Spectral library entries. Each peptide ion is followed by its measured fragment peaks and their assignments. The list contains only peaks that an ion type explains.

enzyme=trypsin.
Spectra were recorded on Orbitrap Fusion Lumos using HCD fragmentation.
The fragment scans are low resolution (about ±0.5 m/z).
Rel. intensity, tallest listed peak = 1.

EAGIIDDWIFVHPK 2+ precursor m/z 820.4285
173.1 (0.093) a2
183.0 (0.275) b2-H2O
201.1 (0.121) b2
240.1 (0.108) b3-H2O
244.2 (0.484) y2
258.1 (0.621) b3
363.2 (0.179) y3-H2O
371.2 (0.319) b4
381.2 (0.586) y3
382.3 (0.096) y3 iso1
456.4 (0.095) a5
466.2 (0.090) b5-H2O
480.3 (0.174) y4
627.4 (0.475) y5
628.4 (0.148) y5 iso1
635.4 (0.083) y10(2+)
740.4 (0.342) y6
741.4 (0.090) y6 iso1
926.6 (0.314) y7
927.5 (0.148) y7 iso1
1041.6 (0.398) y8
1042.6 (0.182) y8 iso1
1156.6 (1.000) y9
1157.6 (0.592) y9 iso1
1269.7 (0.966) y10
1270.7 (0.564) y10 iso1
Confidence: 99%

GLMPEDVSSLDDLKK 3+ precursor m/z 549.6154
171.1 (0.085) b2
257.1 (0.043) y2-H2O
388.3 (0.052) y3
449.4 (0.205) y12(3+)
503.3 (0.043) y4
618.4 (0.077) y5
673.6 (1.000) y12(2+)
731.5 (0.068) y6
739.0 (0.326) y13(2+)
818.5 (0.094) y7
905.6 (0.216) y8
906.6 (0.076) y8 iso1
1119.7 (0.152) y10
1120.6 (0.071) y10 iso1
1248.6 (0.069) y11
Confidence: 99%

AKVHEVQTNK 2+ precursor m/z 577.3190
200.1 (0.409) b2
261.2 (0.198) y2
281.1 (0.714) b3-H2O
299.1 (1.000) b3
362.3 (0.166) y3
428.1 (0.481) y7(2+)
436.3 (0.250) b4
478.0 (0.578) y8(2+)
490.1 (0.320) y4
565.3 (0.238) b5
568.4 (0.758) precursor-H2O(2+)
589.4 (0.253) y5
664.5 (0.300) b6
718.5 (0.561) y6
792.5 (0.205) b7
855.5 (0.971) y7
856.4 (0.415) y7 iso1
954.5 (0.453) y8
955.5 (0.301) y8 iso1
Confidence: 99%

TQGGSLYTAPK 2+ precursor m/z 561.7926
202.1 (0.048) a2
212.1 (0.053) b2-H2O
226.2 (0.058) y2-H2O
230.1 (0.335) b2
244.2 (0.233) y2
287.1 (0.052) b3
297.2 (0.048) y3-H2O
298.2 (0.071) y3-NH3
315.2 (0.149) y3
416.2 (0.135) y4
417.1 (0.040) y4 iso1
502.5 (0.241) y10-H2O(2+)
516.3 (0.049) a6
526.4 (0.082) b6-H2O
552.6 (0.101) precursor-H2O(2+)
579.4 (0.173) y5
580.3 (0.054) y5 iso1
692.4 (0.076) y6
836.5 (0.151) y8
837.6 (0.068) y8 iso1
875.5 (0.042) y9-H2O
893.5 (1.000) y9
894.5 (0.530) y9 iso1
1004.6 (0.106) y10-NH3
1021.6 (0.045) y10
Confidence: 99%